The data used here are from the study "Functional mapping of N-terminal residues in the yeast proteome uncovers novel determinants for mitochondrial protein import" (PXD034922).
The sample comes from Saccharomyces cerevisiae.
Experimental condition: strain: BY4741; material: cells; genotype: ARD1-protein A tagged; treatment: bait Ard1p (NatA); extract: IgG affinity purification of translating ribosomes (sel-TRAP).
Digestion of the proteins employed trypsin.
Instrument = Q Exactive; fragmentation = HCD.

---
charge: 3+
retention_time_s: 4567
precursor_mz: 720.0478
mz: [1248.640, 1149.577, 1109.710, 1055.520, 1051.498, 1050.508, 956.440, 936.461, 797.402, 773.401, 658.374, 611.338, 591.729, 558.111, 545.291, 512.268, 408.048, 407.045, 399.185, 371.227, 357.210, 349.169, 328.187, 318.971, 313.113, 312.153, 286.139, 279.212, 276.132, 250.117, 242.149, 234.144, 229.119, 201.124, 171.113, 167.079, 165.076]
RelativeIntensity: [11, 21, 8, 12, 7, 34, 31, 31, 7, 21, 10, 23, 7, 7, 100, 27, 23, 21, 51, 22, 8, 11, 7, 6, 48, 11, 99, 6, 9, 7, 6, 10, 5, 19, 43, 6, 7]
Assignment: GLDIPSVDIVVNYDIPVDSK (confident, 99%)
Modified residues: none; Elemental formula: C97H156N22O33; Calculated mass: 2157.1205 Da; Cleavages seen: 12 of 19; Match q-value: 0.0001; From protein: ATP-dependent rRNA helicase RRP3 (RRP3, P38712); Order not shown by the fragments: G1-L2, I4-D8, P16-V17, S19-K20
Identified fragments:
ion	m/z
y2+	234.144
y3+	349.169
y5+	545.291
y6+	658.374
y7+	773.401
y8+	936.461
y9+	1050.508
y10+	1149.577
y11+	1248.640
b2+	171.113
b3+	286.139
b8+	797.402
int LD-CO	201.124
int LD	229.119
int PVD	312.153
int VDI	328.187
int PSVD	399.185
int PSVDI	512.268
int PSVDIV	611.338